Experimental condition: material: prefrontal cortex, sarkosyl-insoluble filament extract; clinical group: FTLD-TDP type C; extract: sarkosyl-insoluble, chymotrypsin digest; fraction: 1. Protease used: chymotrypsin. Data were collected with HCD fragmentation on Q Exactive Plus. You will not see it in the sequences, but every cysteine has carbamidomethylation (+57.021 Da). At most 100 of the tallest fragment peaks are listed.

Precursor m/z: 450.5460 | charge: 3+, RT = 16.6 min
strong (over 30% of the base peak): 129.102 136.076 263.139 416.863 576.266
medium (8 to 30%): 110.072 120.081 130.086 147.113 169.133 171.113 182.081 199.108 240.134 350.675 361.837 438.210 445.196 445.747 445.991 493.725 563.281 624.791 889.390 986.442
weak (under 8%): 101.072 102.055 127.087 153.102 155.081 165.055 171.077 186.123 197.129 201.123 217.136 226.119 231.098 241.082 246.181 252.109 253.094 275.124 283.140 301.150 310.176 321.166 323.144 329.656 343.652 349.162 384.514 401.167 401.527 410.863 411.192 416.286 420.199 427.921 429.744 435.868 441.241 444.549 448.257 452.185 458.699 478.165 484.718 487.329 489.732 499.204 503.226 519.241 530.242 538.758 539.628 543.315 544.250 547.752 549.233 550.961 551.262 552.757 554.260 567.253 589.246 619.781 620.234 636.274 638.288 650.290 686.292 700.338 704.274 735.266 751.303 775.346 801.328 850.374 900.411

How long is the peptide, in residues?
Peptide length = 13 residues.

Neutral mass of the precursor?
1348.616 Da, where the mass equals 3 times (m/z − 1.00728).

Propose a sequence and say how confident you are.
TPGGHAEHDGKPF - firm

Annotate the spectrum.
y12^3 416.863
y2 263.139
y11^2 576.266
imm H 110.072
a2 171.113
imm F 120.081
y6^2 350.675
HDGK internal 438.210
y12^2 624.791
b2 199.108
y5 563.281
y10^2 547.752
imm E 102.055
y11-H2O^2 567.253
GGH internal 252.109
PGGHA internal 420.199
y6 700.338
y9^2 519.241
precursor-H2O^3 444.549
y4 448.257
b11^2 544.250
GGHA internal 323.144
PGGH internal 349.162
DGK internal 301.150
y11^3 384.514
y8 900.411
b7 650.290